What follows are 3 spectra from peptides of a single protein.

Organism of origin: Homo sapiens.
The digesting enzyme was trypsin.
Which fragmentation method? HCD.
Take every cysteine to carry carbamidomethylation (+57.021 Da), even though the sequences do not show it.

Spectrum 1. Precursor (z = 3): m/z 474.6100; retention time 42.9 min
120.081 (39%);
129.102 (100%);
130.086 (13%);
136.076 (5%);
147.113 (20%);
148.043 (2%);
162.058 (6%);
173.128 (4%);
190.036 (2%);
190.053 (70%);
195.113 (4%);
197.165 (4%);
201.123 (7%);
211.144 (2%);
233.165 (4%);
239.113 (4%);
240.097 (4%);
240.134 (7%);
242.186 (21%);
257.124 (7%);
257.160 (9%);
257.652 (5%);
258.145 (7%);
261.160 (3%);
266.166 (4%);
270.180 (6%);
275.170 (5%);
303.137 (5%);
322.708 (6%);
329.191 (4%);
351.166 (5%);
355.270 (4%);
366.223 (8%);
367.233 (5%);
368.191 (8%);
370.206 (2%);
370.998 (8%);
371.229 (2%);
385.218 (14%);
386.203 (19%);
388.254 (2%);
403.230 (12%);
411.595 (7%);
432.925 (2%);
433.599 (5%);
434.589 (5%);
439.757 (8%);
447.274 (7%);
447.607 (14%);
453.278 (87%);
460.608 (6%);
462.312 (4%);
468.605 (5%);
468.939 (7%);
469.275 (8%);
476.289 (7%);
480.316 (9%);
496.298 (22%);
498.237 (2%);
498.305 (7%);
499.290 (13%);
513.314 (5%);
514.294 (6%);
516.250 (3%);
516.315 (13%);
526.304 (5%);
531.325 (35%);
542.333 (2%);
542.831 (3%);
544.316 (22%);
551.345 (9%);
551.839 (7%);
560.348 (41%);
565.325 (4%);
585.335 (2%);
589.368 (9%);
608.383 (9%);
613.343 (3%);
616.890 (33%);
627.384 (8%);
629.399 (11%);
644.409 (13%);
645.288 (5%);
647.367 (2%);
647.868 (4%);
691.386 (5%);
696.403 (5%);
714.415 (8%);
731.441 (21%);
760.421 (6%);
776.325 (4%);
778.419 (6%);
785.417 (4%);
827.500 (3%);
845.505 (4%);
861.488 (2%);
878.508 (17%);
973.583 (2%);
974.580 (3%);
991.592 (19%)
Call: (ac)-M(ox)IKLFSLKQQK
Certainty: almost certain, 99%
Labelled peaks:
mz,ion
129.102,y1-H2O
453.278,prec-CH4SO 3+
190.053,b1
560.348,y9 2+
120.081,imm F
531.325,y4
616.890,y10 2+
496.298,y8 2+
544.316,b4
242.186,int IK
731.441,y6
147.113,y1
991.592,y8
386.203,y3-NH3
878.508,y7
385.218,y3-H2O
130.086,y1-NH3
644.409,y5
403.230,y3
480.316,b4-CH4SO
257.160,y2-H2O
608.383,y10-NH3 2+
551.345,y9-H2O 2+
714.415,y6-NH3
469.275,prec-NH3 3+ M+1
627.384,y5-NH3
439.757,y7 2+
366.223,y6 2+
201.123,int SL
498.305,int LKQQ
258.145,y2-NH3
468.939,prec-NH3 3+
551.839,y9-NH3 2+
257.124,int QQ
476.289,int KLFS
411.595,y10 3+
162.058,a1
322.708,y5 2+
778.419,b6
514.294,y4-NH3
468.605,prec-H2O 3+
513.314,y4-H2O
275.170,y2
691.386,b5
257.652,y4-NH3 2+
367.233,b3-CH4SO
526.304,b4-H2O
303.137,b2
355.270,int IKL
173.128,int SL-CO
266.166,y4 2+
233.165,int LF-CO
565.325,b9-H2O 2+
261.160,int LF
974.580,y8-H2O M+1
827.500,b7-CH4SO
861.488,y7-NH3
973.583,y8-H2O

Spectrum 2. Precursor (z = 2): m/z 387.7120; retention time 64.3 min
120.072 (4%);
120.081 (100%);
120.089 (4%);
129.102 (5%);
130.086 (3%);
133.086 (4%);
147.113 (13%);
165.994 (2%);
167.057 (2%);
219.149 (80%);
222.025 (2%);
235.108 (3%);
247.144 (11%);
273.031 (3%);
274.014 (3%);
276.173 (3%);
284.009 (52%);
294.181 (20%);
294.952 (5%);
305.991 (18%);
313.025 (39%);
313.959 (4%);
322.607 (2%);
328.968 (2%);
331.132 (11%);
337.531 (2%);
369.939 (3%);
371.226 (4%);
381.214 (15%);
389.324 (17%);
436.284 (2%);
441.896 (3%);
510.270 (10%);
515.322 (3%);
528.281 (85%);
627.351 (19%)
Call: FVFSFK
Certainty: almost certain, 99%
Labelled peaks:
mz,ion
120.081,imm F
528.281,y4
219.149,a2
294.181,y2
627.351,y5
381.214,y3
147.113,y1
247.144,b2
510.270,y4-H2O
129.102,y1-H2O
130.086,y1-NH3
235.108,int FS
276.173,y2-H2O

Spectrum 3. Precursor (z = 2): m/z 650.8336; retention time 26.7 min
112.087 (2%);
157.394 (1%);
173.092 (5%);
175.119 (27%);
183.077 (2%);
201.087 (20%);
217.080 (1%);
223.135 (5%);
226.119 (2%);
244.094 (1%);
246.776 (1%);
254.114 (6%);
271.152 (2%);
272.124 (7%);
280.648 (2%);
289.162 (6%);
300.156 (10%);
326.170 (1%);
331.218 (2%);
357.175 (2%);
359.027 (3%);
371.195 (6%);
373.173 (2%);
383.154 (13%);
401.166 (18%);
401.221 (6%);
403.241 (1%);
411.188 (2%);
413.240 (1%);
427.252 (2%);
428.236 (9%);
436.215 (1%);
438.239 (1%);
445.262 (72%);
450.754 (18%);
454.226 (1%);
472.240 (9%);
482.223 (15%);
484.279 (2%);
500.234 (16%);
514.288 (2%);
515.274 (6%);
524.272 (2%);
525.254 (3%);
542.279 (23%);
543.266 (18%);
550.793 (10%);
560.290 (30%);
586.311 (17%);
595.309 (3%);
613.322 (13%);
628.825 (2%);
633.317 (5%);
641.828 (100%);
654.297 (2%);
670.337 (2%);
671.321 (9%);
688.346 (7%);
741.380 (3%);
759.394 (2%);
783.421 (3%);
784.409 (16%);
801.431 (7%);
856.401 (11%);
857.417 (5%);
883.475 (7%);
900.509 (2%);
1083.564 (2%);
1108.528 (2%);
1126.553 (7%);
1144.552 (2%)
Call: EAAEVLQN(deam)NRR
Certainty: almost certain, 99%
Labelled peaks:
mz,ion
641.828,prec-H2O 2+
445.262,y3
560.290,y4
175.119,y1
542.279,y9-NH3 2+
201.087,b2
401.166,b4
543.266,y4-NH3
450.754,y7 2+
586.311,y10 2+
500.234,b5
784.409,y6-NH3
482.223,b5-H2O
383.154,b4-H2O
613.322,b6
856.401,b8
300.156,int AEV
550.793,y9 2+
671.321,y5-NH3
428.236,y3-NH3
472.240,a5
801.431,y6
688.346,y5
883.475,y7-NH3
272.124,b3
1126.553,b10
254.114,b3-H2O
515.274,y8 2+
401.221,y6 2+
371.195,int AAEV
173.092,a2
595.309,b6-H2O
741.380,b7
373.173,a4
900.509,y7
427.252,y3-H2O
331.218,y2
1108.528,b10-H2O
1083.564,y9-NH3
183.077,b2-H2O
357.175,int LQN(deam)
271.152,int NR
112.087,imm R-NH3
413.240,int AEVL
244.094,int QN(deam)

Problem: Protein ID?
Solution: NEDD8-conjugating enzyme Ubc12 (UBE2M, P61081).

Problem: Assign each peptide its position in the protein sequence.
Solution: MIKLFSLKQQK (1-11), FVFSFK (76-81), EAAEVLQNNRR (148-158).

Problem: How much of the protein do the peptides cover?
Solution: The covered part amounts to 28 of 183 residues (15%).